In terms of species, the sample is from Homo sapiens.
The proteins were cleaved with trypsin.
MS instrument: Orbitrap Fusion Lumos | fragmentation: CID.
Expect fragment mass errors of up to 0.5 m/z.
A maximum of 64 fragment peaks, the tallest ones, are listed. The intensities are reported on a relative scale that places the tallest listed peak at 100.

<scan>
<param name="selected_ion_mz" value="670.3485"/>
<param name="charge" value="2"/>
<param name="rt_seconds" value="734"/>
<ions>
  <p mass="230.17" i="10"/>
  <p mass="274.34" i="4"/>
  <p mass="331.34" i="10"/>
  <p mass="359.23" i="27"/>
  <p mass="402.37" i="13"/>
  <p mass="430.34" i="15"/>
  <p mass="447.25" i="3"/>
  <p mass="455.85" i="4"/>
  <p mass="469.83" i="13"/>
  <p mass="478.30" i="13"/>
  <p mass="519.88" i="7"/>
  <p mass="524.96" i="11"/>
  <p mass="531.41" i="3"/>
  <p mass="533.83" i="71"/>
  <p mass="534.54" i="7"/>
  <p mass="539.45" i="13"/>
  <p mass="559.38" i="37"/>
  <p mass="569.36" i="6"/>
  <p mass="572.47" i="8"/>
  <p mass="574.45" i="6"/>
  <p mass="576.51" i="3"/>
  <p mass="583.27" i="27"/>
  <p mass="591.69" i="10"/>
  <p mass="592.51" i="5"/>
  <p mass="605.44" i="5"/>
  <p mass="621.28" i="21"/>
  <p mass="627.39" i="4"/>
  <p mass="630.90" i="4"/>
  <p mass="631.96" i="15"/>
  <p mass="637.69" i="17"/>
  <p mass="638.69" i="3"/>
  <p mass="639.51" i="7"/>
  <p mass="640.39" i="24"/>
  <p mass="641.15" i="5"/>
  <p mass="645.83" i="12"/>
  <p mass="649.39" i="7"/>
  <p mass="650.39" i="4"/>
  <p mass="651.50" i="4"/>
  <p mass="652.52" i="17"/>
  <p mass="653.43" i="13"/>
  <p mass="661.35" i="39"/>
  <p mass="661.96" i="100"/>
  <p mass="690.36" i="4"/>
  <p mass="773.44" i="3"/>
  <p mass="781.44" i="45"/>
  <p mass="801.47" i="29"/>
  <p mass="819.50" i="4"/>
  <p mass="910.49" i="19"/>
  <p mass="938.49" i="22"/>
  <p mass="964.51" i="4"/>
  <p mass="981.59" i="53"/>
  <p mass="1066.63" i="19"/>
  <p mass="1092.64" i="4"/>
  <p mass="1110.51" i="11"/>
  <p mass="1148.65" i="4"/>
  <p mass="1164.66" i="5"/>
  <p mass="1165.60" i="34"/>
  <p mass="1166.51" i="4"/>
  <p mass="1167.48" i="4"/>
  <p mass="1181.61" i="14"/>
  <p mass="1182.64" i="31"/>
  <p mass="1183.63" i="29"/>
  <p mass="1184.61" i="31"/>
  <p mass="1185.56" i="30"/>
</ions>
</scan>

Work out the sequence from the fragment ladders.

Charge 2+ and m/z 670.3485 put the neutral mass of the precursor at 1338.682 Da.

Stepping through the y ions from the C-terminus, beginning from water plus a proton (19.018):
y2 274.34: +255.32 = a gap, perhaps R + V
y4 539.45: +265.11 = a gap, perhaps H + Q
y6 781.44: +241.99 = a gap, perhaps E + L/I, or N + Q
y7 910.49: +129.05 = E
y8 981.59: +71.10 = A
Gap from the last y ion to MH+: 358.10 = E with the terminal +229.16

b ladder as read from the N-terminus, with a proton (1.007) as the base:
b1 359.23: +358.22 = E with the terminal +229.16
b2 430.34: +71.11 = A
b3 559.38: +129.04 = E
b5 801.47: +242.09 = a gap, perhaps E + L/I, or N + Q
b6 938.49: +137.02 = H
b7 1066.63: +128.14 = Q
b8 1165.60: +98.97 = V
Mass difference, last b ion to MH+ minus H2O: 156.08 = R

Combined: [TMT6plex]-EAE<242.09>HQVR. These steps give only the mass of each gap.

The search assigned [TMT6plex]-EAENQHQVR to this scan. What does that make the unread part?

NQ accounts for the 242.09 gap (calc. 242.102).
The peptide's calculated mass is 1338.684 Da.

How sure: secure, 99%
Peak identities: y2+ 274.34, a1+ 331.34, b1+ 359.23, y3+ or a2+ 402.37, b2+ 430.34, y7++ 455.85, b6++ 469.83, a3+ 531.41, b7++ 533.83, y4+ 539.45, b3+ 559.38, y5-H2O+ 649.39, precursor-H2O++ 661.35, a5+ 773.44, y6+ 781.44, b5+ 801.47, y7+ 910.49, b6+ 938.49, y8-NH3+ 964.51, y8+ 981.59, b7+ 1066.63, b8-NH3+ 1148.65, b8+ 1165.60, b8+ M+1 1166.51